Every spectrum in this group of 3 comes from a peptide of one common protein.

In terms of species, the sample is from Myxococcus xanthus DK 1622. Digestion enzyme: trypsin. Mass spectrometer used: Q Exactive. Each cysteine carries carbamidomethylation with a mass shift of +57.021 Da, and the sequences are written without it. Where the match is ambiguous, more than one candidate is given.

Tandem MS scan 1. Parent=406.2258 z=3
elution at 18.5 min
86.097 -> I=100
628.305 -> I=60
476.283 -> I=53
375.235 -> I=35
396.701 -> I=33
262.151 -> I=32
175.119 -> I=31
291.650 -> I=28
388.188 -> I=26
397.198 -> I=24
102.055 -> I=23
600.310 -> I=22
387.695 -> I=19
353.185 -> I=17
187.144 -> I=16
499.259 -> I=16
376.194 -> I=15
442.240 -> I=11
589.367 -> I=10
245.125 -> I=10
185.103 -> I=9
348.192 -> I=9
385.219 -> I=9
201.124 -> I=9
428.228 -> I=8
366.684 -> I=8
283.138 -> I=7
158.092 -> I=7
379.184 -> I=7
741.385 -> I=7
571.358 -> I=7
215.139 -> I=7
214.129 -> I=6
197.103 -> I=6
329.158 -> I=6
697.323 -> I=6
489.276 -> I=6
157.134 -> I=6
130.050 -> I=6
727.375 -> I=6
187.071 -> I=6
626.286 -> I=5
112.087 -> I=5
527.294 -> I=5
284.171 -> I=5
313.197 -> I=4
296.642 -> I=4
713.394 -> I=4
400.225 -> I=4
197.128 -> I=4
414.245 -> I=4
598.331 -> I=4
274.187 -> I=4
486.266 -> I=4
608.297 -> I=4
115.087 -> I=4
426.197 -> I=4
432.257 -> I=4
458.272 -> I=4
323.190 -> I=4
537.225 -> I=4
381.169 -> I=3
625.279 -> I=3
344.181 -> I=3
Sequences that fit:
1. GRVEGELTLSR	confident
Identified fragments: y1 at 175.119; y2 at 262.151; y3 at 375.235; y4 at 476.283; y5 at 589.367; b2 at 214.129; b3 at 313.197; b4 at 442.240; b5 at 499.259; b6 at 628.305; b7 at 741.385; y1-NH3 at 158.092; y2-NH3 at 245.125; y4-H2O at 458.272; y5-H2O at 571.358; b2-NH3 at 197.103; a4 at 414.245; a6 at 600.310; a7 at 713.394; prec-H2O(3+) at 400.225; EG internal at 187.071; LT-CO internal at 187.144; LT-H2O internal at 197.128; LS internal at 201.124; LT internal at 215.139; ELT internal at 344.181; RVE internal at 385.219; immonium L/I at 86.097; immonium E at 102.055; immonium R-NH3 at 112.087

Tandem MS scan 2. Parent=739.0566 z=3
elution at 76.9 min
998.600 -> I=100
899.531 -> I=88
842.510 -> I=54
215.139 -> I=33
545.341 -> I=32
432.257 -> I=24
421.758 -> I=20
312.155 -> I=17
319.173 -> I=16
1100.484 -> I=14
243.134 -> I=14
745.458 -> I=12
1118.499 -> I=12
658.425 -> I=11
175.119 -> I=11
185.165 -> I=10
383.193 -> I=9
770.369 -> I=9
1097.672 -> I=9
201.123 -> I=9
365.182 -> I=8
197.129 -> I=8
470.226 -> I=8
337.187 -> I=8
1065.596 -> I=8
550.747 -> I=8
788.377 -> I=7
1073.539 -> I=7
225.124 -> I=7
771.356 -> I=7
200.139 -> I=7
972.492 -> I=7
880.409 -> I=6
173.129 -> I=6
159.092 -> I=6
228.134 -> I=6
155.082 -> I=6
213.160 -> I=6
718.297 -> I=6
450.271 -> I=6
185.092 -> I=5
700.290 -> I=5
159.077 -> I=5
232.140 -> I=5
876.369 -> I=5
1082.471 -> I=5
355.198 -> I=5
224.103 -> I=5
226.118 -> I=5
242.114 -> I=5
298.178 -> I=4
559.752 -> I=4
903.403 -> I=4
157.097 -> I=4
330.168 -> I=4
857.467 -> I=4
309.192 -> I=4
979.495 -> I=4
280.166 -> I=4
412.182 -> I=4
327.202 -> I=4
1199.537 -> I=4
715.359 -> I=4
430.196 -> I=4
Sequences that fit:
1. ELSASSNVDNTVVGPSILISGR	confident
Identified fragments: y1 at 175.119; y2 at 232.140; y3 at 319.173; y4 at 432.257; y5 at 545.341; y6 at 658.425; y7 at 745.458; y8 at 842.510; y8(2+) at 421.758; y9 at 899.531; y9(2+) at 450.271; y10 at 998.600; y11 at 1097.672; b2 at 243.134; b3 at 330.168; b8 at 788.377; b9 at 903.403; b11 at 1118.499; b2-H2O at 225.124; b3-H2O at 312.155; b4-H2O at 383.193; b5-H2O at 470.226; b8-H2O at 770.369; b8-NH3 at 771.356; b11-H2O at 1100.484; a2 at 215.139; GP internal at 155.082; VG internal at 157.097; SA internal at 159.077; LS-CO internal at 173.129; PS internal at 185.092; LS internal at 201.123; GPS-H2O internal at 224.103; GPS internal at 242.114; PSI-H2O internal at 280.166; PSI internal at 298.178; GPSI internal at 355.198; VDNT internal at 430.196

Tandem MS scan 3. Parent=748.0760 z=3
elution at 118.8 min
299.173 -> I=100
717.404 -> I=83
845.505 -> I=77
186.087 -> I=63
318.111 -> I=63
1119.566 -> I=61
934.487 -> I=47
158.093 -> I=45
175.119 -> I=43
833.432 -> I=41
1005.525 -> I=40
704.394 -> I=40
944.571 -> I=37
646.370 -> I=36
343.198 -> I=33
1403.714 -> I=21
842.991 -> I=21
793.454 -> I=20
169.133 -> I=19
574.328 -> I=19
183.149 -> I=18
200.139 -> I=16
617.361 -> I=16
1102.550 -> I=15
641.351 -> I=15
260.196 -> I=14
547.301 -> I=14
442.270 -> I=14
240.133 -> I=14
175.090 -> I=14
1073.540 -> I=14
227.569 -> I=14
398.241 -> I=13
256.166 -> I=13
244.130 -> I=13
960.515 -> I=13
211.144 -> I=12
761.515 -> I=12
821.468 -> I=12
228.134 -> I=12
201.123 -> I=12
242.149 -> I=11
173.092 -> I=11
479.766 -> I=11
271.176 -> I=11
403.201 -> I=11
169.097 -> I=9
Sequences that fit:
1. NAIVSGVVVGNINATESVELTR	confident
Identified fragments: y1 at 175.119; y5 at 617.361; y6 at 704.394; y7 at 833.432; y8 at 934.487; y9 at 1005.525; y10 at 1119.566; y13 at 1403.714; b2 at 186.087; b3 at 299.173; b4 at 398.241; y10-NH3 at 1102.550; a2 at 158.093; a3 at 271.176; AT internal at 173.092; NI-CO internal at 200.139; NI internal at 228.134; VSG internal at 244.130; GVV internal at 256.166; VSGV internal at 343.198
Probable co-eluting peptide: AMDLKVSVNDLIVKAVAMAVR (3+, m/z 748.43): b3 at 318.111; y5 at 547.301; y6 at 646.370; y7 at 717.404; y8 at 845.505; y9 at 944.571

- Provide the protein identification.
  Bactofilin BacP (bacP, Q1D3H2).

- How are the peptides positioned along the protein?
  ELSASSNVDNTVVGPSILISGR (6-27), GRVEGELTLSR (38-48), NAIVSGVVVGNINATESVELTR (66-87).

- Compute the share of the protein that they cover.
  The protein has 240 residues and they cover 55 of them (23%).